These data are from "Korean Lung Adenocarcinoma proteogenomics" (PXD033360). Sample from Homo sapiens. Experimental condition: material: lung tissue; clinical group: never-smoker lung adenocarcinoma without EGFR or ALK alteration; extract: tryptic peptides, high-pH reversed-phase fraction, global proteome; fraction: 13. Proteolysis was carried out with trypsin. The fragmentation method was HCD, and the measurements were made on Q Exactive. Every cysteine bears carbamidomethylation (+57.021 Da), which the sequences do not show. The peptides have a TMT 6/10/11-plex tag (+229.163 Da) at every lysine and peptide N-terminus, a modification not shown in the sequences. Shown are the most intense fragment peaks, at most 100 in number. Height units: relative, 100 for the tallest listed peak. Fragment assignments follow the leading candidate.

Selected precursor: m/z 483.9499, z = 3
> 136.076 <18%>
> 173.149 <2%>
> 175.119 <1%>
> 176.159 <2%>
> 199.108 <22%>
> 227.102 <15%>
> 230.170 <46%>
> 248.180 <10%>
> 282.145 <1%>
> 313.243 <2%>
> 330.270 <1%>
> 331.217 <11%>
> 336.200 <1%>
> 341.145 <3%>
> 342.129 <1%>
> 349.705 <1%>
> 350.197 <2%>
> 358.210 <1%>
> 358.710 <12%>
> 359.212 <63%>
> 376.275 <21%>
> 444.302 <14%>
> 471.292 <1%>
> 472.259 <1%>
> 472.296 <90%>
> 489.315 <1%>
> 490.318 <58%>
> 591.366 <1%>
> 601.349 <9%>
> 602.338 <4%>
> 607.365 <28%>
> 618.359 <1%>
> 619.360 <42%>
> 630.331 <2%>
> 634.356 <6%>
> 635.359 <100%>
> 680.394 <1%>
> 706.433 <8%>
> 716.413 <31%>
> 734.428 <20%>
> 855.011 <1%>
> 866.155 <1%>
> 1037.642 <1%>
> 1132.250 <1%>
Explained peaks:
- y1 +K, 376.28
- y2 +N, 490.32
- y3 +E, 619.36
- y4 +P, 716.41
- y4++, 358.71
- b1 +E, 359.21
- b2 +L, 472.30
- b3 +Y, 635.36
- b4 +V, 734.43
- y3-H2O, 601.35
- y3-NH3, 602.34
- y4-H2O++, 349.71
- y4-NH3++, 350.20
- a1, 331.22
- a2, 444.30
- a3, 607.37
- a4, 706.43
- internal PE-CO, 199.11
- internal PE, 227.10
- internal PEN, 341.15
- immonium Y, 136.08
- cleaved tag, 230.17
Ranked matches: {"ELYVPENK": 0.99}
Modifications: only the fixed ones
Chemical formula: C61[13C]8H110N12[15N]2O19
Matched intensity: 94%
Protein match: Bifunctional 3'-phosphoadenosine 5'-phosphosulfate synthase 1 (PAPSS1, O43252)
Protein positions: 236-243
Observed mass: 1448.828 Da